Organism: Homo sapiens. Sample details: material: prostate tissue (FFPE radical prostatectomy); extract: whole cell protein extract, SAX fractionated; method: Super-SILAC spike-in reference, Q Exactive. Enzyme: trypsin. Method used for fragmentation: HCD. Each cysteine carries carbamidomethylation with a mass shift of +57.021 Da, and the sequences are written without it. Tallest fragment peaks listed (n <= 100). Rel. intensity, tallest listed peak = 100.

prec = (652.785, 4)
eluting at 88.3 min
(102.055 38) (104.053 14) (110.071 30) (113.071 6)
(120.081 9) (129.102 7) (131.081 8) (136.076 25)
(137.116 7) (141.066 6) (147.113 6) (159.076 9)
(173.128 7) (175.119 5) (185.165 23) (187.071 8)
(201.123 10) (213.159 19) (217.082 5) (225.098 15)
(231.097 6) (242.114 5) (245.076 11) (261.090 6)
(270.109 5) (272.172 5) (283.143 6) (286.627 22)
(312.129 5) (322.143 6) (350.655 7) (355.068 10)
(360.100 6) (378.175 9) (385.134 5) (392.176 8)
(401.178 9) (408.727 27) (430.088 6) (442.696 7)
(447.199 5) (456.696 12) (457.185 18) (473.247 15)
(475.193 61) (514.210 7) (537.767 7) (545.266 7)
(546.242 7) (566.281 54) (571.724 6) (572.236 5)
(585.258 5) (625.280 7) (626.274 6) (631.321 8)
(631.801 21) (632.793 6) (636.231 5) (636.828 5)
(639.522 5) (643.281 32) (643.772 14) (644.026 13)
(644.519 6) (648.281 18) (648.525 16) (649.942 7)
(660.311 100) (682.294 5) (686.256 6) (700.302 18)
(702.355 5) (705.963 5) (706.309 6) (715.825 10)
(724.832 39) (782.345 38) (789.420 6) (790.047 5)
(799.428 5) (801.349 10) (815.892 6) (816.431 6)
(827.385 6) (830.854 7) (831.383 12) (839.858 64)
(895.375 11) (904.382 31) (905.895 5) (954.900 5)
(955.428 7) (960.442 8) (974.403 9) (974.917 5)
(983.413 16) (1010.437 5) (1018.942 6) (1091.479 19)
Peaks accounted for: 175.119 -> y1, 408.727 -> y7++, 473.247 -> y8++, 537.767 -> y9++, 566.281 -> y10++, 631.801 -> y11++, 660.311 -> y12++, 724.832 -> y13++, 782.345 -> y14++, 839.858 -> y15++, 904.382 -> y16++, 954.900 -> y17++, 983.413 -> y18++, 1018.942 -> y19++, 225.098 -> b2, 312.129 -> b3, 475.193 -> b4, 286.627 -> b5++, 643.281 -> b6, 322.143 -> b6++, 700.302 -> b7, 350.655 -> b7++, 801.349 -> b8, 401.178 -> b8++, 799.428 -> y7-NH3, 715.825 -> y13-H2O++, 830.854 -> y15-H2O++, 895.375 -> y16-H2O++, 974.403 -> y18-H2O++, 457.185 -> b4-H2O, 682.294 -> b7-H2O, 392.176 -> b8-H2O++, 456.696 -> b9-H2O++, 514.210 -> b10-H2O++, 571.724 -> b11-H2O++, 447.199 -> a4, 648.281 -> precursor-H2O++++, 648.525 -> precursor-NH3++++, 131.081 -> internal GT-CO, 141.066 -> internal GT-H2O, 159.076 -> internal GT, 187.071 -> internal EG, 217.082 -> internal ED-CO, 231.097 -> internal TE, 245.076 -> internal ED, 360.100 -> internal EDD, 102.055 -> Imm-E, 104.053 -> Imm-M, 110.071 -> Imm-H, 120.081 -> Imm-F, 136.076 -> Imm-Y
Rank 1: HSSYPAGTEDDEGMGEEPSPFRGR
Certainty: 0.99
Other contenders: none
Elemental formula: C108H158N32O42S
Theoretical neutral mass: 2607.0932 Da
Explained intensity: 71%
Bond coverage: 17 of 23
Species: Homo sapiens